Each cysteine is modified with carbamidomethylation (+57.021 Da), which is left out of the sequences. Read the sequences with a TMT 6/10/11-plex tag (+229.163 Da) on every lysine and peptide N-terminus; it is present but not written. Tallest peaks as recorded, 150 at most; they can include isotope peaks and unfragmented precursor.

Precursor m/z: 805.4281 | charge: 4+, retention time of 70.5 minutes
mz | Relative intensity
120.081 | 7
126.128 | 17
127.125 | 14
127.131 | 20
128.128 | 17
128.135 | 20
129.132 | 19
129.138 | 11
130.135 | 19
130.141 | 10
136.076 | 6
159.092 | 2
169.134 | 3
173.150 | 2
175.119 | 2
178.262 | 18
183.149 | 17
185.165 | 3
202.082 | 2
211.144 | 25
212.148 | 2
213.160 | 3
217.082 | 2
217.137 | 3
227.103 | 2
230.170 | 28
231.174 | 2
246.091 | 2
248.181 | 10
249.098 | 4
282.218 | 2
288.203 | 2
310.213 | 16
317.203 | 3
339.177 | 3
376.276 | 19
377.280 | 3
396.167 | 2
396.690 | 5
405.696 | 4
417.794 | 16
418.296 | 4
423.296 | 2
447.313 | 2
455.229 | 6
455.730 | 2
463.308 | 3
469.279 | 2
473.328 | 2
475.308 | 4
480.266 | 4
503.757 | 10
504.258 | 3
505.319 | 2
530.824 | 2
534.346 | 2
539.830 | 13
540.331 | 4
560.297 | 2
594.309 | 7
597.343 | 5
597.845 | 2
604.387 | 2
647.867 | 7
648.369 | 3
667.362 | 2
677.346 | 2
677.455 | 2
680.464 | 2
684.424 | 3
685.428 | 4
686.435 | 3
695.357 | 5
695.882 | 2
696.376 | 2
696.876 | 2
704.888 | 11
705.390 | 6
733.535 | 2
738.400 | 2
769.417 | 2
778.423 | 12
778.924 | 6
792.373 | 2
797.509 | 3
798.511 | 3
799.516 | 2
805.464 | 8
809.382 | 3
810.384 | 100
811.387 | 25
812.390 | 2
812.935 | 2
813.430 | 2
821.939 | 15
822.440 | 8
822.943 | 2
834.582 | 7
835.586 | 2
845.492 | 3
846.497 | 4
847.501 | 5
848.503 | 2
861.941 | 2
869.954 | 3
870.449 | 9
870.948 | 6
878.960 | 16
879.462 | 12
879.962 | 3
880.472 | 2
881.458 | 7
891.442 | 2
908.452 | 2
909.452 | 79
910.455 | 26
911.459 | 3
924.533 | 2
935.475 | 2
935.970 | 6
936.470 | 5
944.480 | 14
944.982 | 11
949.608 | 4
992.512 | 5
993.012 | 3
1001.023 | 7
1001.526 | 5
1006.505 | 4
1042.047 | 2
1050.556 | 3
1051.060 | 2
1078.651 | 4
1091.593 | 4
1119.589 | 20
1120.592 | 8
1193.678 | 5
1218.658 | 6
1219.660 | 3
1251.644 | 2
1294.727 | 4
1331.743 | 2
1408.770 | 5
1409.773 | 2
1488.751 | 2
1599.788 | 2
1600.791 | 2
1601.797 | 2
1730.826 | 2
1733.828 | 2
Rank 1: SYNTDVPLVLMNSFNTDEDTKK (high)
Modified residues: only the fixed ones
Matched intensity: 84%
Bond coverage: 21 of 21
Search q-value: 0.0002
Protein's organism: Cricetulus griseus
Precursor neutral mass: 3217.683 Da
Peak labels: 810.384 b5, 909.452 b6, 230.170 cleaved tag, 910.455 b6 iso1, 811.387 b5 iso1, 211.144 internal PL, 1119.589 b8, 127.131 reporter ion, 128.135 reporter ion, 129.132 reporter ion, 130.135 reporter ion, 376.276 y1, 128.128 reporter ion, 183.149 internal PL-CO, 126.128 reporter ion, 417.794 y3++, 878.960 y11++, 310.213 internal VPL, 821.939 y10++, 127.125 reporter ion, 944.480 y12++, 539.830 y5++, 879.462 y11++ iso1, 778.423 y9++, 944.982 y12++ iso1, 129.138 reporter ion, 704.888 y8++, 130.141 reporter ion, 870.449 y11-NH3++, 1120.592 b8 iso1, 822.440 y10++ iso1, 647.867 y7++, 120.081 immonium F, 834.582 y3, 594.309 b3, 881.458 a6, 1001.023 y13++, 1218.658 b9, 778.924 y9++ iso1, 935.970 y12-NH3++, 705.390 y8++ iso1, 136.076 immonium Y, 870.948 y11-NH3++ iso1, 597.343 y6++, 1193.678 y6, 1408.770 y8, 992.512 y13-NH3++, 1001.526 y13++ iso1, 695.357 b4, 936.470 y12-NH3++ iso1, 475.308 y4++, 480.266 b2, 1006.505 b7, 418.296 y3++ iso1, 1078.651 y5, 1091.593 a8, 540.331 y5++ iso1, 1294.727 y7, 949.608 y4, 869.954 y11-H2O++, 993.012 y13-NH3++ iso1, 648.369 y7++ iso1, 317.203 b1, 1219.660 b9 iso1, 185.165 internal LV-CO, 213.160 internal LV, 1050.556 y14++, 377.280 y1 iso1, 879.962 y11++ iso2, 911.459 b6 iso2, 423.296 internal PLVL, 792.373 b5-H2O, 696.376 y8-NH3++, 231.174 cleaved tag iso1, 812.390 b5 iso2, 1409.773 y8 iso1, 217.082 internal TD, 667.362 a4, 246.091 internal MN, 738.400 y15+++, 822.943 y10++ iso2, 202.082 internal NS, 813.430 y10-NH3++, 733.535 y2, 1331.743 b10, 835.586 y3 iso1, 212.148 internal PL iso1, 935.475 y12-H2O++, 597.845 y6++ iso1, 812.935 y10-H2O++, 769.417 y9-H2O++, 677.346 b4-H2O, 891.442 b6-H2O, 1042.047 y14-NH3++, 530.824 y5-H2O++, 695.882 y8-H2O++, 1051.060 y14++ iso1, 696.876 y8-NH3++ iso1

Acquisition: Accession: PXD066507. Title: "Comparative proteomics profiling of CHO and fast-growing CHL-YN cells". Source organism: Cricetulus griseus. Conditions of this sample: tmt channels: CHO-K1-IgG cells, CHL-YN-IgG cells, lung tissue (triplicates); fraction: 12. The digesting enzyme was trypsin. Acquisition: HCD on Orbitrap Fusion Lumos.